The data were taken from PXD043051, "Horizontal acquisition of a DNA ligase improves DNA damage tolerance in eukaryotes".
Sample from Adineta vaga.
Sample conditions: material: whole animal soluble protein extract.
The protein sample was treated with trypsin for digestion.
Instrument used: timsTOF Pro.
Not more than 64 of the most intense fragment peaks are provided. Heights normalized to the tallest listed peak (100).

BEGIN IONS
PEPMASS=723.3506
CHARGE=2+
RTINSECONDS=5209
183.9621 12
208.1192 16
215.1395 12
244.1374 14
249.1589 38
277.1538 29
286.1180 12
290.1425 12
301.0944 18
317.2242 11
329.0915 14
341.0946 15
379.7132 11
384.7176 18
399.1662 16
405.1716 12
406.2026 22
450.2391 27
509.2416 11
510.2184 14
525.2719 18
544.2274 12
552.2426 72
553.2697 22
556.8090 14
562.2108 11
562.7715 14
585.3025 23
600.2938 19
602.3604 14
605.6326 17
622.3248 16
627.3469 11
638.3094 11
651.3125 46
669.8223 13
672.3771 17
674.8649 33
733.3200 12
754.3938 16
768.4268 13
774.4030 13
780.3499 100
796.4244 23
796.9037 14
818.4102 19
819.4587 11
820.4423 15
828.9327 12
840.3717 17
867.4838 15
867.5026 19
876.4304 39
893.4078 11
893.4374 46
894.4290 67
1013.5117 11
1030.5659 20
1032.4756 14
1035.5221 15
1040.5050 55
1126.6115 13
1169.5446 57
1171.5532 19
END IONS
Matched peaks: 249.1589 a2; 277.1538 b2; 290.1425 y2; 405.1716 y3; 406.2026 b3; 525.2719 a4; 552.2426 y4; 553.2697 b4; 651.3125 y5; 780.3499 y6; 893.4374 y7; 1040.5050 y8; 1169.5446 y9
Putative peptide: LYEFLEVFDDR
Match confidence: 99%
Precursor mass error: -0.6 ppm
Cleavages seen: 8 of 10
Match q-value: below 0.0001
Residues whose order the peaks leave open: L1-Y2, D10-R11